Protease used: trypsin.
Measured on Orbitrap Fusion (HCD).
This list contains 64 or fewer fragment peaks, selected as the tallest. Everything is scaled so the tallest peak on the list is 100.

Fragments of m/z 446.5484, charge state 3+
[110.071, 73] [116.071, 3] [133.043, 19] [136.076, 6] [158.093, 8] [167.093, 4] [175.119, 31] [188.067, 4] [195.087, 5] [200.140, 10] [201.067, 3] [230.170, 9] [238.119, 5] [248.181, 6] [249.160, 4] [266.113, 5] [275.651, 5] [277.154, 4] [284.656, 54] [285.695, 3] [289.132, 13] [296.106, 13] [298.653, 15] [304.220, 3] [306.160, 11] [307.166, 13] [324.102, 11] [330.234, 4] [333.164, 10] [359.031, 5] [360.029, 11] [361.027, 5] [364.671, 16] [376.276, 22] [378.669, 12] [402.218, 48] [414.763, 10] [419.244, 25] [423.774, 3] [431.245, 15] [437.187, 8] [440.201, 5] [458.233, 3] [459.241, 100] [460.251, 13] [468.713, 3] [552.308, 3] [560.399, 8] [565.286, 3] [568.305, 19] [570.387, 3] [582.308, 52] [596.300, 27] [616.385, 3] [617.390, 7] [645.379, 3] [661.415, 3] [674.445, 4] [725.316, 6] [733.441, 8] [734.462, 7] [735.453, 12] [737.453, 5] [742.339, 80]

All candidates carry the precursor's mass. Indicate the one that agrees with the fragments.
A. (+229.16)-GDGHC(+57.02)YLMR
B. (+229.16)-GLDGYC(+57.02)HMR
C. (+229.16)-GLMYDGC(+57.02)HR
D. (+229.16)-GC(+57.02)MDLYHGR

A; (+229.16)-GDGHC(+57.02)YLMR.

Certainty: 99%
Peak labels: b3 at 459.241, y5 at 742.339, immonium H at 110.071, y4 at 582.308, b2 at 402.218, y1 at 175.119, b4 at 596.300, y3 at 419.244, a4 at 568.305, immonium C(cam) at 133.043, b4^2 at 298.653, a3 at 431.245, C(+57.02)Y-CO internal at 296.106, y2-NH3 at 289.132, b5^2 at 378.669, y2 at 306.160, C(+57.02)Y internal at 324.102, tag ion at 230.170, C(+57.02)YL internal at 437.187, y1-NH3 at 158.093, y5-NH3 at 725.316, immonium Y at 136.076, GH internal at 195.087, y6^2 at 440.201, YL internal at 277.154, GH-CO internal at 167.093, YL-CO internal at 249.160, y7^2 at 468.713, y4-NH3 at 565.286